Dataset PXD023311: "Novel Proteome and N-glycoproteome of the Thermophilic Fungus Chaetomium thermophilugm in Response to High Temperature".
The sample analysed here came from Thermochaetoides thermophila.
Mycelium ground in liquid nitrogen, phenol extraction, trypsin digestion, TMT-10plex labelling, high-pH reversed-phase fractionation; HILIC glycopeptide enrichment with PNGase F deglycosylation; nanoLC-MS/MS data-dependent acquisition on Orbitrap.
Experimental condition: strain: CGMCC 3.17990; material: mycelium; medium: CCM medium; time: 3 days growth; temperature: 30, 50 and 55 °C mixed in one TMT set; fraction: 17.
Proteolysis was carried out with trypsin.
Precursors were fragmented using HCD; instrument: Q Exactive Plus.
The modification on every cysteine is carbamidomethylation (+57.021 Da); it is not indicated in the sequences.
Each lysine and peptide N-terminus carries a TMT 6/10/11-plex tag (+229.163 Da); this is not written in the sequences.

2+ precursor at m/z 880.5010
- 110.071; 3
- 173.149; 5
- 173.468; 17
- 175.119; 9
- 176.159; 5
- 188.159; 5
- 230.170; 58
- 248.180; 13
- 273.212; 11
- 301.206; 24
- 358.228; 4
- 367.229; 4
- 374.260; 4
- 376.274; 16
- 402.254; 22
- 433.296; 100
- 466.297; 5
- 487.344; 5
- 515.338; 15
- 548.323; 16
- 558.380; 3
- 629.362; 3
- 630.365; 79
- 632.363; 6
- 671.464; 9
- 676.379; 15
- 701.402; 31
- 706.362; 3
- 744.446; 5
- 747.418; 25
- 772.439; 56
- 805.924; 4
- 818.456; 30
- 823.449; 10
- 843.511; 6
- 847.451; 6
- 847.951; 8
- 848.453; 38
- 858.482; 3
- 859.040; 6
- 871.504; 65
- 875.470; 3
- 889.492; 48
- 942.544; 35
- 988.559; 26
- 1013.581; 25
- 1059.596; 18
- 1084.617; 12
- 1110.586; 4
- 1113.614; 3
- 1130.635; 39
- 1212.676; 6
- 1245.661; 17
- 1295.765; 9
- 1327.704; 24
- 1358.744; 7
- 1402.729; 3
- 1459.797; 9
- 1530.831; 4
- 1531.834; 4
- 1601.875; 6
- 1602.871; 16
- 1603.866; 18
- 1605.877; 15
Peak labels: 376.274: y1 +K, 433.296: y2 +G, 548.323: y3 +N[Deamidated], 676.379: y4 +Q, 747.418: y5 +A, 818.456: y6 +A, 889.492: y7 +A, 988.559: y8 +V, 1059.596: y9 +A, 1130.635: y10 +A, 1245.661: y11 +D, 1358.744: y12 +L, 1459.797: y13 +T, 301.206: b1 +A, 402.254: b2 +T, 515.338: b3 +L, 630.365: b4 +D, 701.402: b5 +A, 772.439: b6 +A, 871.504: b7 +V, 942.544: b8 +A, 1013.581: b9 +A, 1084.617: b10 +A, 1212.676: b11 +Q, 1327.704: b12 +N[Deamidated], 1113.614: y10-NH3, 273.212: a1, 374.260: a2, 487.344: a3, 744.446: a6, 843.511: a7, 230.170: tag ion
Plausible peptides:
1. ATLDAAVAAAQN[Deamidated]GK, firm
Modifications: deamidation on N12 | Elemental formula: C70[13C]8H132N18[15N]2O25 | Calculated monoisotopic mass: 1758.9882 Da | Cleavages seen: 13 of 13 | From protein: Phosphoglycerate kinase (CTHT_0037370, G0S7X8) | Residues: 354-367 | Measured neutral mass: 1758.987 Da | Order taken from the database: none